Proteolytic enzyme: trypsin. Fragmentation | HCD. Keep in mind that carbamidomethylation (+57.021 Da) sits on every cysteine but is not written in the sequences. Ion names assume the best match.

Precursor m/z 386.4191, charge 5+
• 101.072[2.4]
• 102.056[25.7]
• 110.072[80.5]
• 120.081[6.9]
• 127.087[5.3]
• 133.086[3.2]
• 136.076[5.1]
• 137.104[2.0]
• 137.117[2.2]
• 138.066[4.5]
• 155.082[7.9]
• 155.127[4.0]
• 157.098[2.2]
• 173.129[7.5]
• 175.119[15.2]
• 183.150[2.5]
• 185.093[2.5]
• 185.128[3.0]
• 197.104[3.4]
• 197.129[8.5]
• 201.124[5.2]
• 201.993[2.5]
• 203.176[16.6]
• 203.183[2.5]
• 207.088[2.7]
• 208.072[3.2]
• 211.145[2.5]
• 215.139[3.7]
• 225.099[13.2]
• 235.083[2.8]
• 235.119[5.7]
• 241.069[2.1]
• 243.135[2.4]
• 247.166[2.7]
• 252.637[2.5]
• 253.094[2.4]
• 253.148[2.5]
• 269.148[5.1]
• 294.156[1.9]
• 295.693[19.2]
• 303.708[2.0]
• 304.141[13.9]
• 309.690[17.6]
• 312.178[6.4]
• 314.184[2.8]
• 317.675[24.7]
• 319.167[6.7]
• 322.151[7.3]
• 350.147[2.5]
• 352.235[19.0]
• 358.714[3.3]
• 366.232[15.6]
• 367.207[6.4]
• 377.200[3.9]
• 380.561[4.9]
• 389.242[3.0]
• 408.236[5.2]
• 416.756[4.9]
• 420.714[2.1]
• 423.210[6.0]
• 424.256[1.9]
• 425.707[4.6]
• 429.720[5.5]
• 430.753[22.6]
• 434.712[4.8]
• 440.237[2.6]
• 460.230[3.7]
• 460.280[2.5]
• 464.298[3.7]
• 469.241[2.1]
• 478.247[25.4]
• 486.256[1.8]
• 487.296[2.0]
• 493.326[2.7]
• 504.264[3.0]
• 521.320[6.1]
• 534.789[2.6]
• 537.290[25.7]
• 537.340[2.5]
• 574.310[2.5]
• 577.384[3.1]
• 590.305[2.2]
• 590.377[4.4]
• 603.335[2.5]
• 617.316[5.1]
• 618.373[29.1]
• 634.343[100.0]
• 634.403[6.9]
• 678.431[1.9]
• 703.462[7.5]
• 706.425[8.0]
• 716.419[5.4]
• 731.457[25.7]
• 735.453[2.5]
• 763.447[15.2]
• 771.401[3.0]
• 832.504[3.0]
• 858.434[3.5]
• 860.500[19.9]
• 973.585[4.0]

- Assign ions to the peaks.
  634.343 y5
110.072 immonium H
618.373 b6
731.457 b7
102.056 immonium E
537.290 y4
478.247 y8²⁺
317.675 y5²⁺
430.753 b8²⁺
860.500 b8
309.690 b6²⁺
366.232 b7²⁺
175.119 y1
304.141 int. PSH-H2O
225.099 int. SH
706.425 int. PRPLLE
155.082 b2
703.462 a7
322.151 int. PSH
319.167 y8³⁺
312.178 y2
423.210 y3-NH3
235.119 int. HP
429.720 y7²⁺
127.087 a2
408.236 b4
617.316 y5-NH3
269.148 y4²⁺
590.377 a6
973.585 b9
460.230 int. HPPQ
215.139 int. LE-CO
464.298 int. PRPL
858.434 y7
197.104 int. SH-CO
577.384 int. PRPLL
832.504 a8
771.401 y6
207.088 int. SH-H2O
440.237 y3
534.789 y9²⁺
183.150 int. PL-CO
185.093 int. PS
253.148 b5²⁺
211.145 int. PL
101.072 immonium Q
243.135 int. LE
157.098 int. PS-CO
590.305 y10-H2O²⁺
420.714 y7-H2O²⁺
469.241 y8-H2O²⁺
487.296 b9²⁺

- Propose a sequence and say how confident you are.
  PGPRPLLELPSHPPQHR (99%)

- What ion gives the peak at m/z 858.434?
  m/z 858.434 is y7: the last 7 residues (SHPPQHR), charge 1+.